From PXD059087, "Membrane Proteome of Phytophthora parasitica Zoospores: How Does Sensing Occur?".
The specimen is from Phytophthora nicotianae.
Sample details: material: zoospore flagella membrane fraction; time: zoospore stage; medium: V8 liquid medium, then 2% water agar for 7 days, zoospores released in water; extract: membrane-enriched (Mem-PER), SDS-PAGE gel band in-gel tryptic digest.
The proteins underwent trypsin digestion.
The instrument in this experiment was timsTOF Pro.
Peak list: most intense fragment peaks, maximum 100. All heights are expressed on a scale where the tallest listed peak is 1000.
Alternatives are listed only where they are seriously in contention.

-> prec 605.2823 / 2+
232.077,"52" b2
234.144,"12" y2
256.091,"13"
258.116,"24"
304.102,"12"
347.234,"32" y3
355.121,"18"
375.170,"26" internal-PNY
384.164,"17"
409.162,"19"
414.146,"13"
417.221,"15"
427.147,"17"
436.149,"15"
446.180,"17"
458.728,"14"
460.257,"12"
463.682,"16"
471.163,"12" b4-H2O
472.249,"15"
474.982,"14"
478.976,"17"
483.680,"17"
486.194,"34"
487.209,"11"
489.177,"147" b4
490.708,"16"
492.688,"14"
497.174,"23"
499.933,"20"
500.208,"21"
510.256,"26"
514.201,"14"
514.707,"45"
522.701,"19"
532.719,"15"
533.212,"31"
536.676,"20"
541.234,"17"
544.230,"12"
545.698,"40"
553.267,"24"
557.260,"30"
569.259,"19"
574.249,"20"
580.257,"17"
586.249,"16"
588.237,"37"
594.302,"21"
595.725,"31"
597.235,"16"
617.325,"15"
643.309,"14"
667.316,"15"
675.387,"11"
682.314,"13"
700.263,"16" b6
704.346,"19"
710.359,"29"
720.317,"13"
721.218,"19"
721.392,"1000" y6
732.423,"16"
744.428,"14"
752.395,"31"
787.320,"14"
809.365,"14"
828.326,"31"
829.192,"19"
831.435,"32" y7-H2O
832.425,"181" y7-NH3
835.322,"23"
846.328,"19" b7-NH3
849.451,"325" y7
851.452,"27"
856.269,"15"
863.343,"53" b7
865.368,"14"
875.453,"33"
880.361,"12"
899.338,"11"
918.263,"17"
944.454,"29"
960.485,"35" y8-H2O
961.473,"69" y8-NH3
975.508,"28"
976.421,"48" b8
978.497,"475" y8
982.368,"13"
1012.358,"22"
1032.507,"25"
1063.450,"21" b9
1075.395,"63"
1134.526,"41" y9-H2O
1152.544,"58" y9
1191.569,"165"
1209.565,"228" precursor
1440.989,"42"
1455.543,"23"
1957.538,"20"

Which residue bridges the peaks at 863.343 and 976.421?
The difference is 113.078, which corresponds to leucine or isoleucine (L/I), residue mass 113.084.

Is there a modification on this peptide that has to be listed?
Yes, propionamide on C2.

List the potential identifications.
* GC(pam)EQPNYISK (prob. 0.90)

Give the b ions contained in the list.
b2, b4, b6, b7, b8 and b9.

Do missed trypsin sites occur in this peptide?
The peptide contains none.